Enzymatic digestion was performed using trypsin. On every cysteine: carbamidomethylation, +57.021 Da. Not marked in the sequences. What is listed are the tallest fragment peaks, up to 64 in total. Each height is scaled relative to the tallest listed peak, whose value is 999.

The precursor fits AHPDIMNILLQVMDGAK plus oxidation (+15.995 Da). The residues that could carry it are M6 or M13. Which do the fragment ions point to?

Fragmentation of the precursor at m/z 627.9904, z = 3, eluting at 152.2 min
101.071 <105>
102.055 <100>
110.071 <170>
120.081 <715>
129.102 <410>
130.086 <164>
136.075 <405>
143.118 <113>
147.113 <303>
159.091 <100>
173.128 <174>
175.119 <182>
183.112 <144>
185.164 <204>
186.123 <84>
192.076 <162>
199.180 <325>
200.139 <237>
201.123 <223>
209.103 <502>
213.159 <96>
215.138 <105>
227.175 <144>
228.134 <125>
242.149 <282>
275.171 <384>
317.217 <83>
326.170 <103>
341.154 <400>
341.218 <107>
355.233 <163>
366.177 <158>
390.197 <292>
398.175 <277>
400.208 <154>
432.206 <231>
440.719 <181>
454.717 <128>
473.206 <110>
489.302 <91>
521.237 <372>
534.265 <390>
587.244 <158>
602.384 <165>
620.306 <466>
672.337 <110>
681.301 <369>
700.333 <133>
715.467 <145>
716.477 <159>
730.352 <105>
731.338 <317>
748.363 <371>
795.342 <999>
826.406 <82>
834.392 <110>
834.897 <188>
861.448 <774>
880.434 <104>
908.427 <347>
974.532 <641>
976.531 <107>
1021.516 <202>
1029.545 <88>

So it is M6: AHPDIM(ox)NILLQVMDGAK. The signal assigned to b7 at 795.342, y8 at 861.448 and y9 at 974.532 is compatible with M6 and not with M13.

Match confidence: near certain
Identified fragments:
mz,ion
147.113,y1
275.171,y3
390.197,y4
521.237,y5
620.306,y6
748.363,y7
861.448,y8
974.532,y9
209.103,b2
534.265,b5
681.301,b6
341.154,b6 2+
795.342,b7
398.175,b7 2+
908.427,b8
454.717,b8 2+
1021.516,b9
129.102,y1-H2O
130.086,y1-NH3
200.139,y2-H2O
201.123,y2-NH3
730.352,y7-H2O
731.338,y7-NH3
880.434,a8
199.180,int. IL-CO
227.175,int. IL
228.134,int. NI
242.149,int. LQ
326.170,int. PDI
341.218,int. NIL
355.233,int. LLQ
473.206,int. PDIM(ox)
587.244,int. PDIM(ox)N
700.333,int. PDIM(ox)NI
101.071,imm(Q)
110.071,imm(H)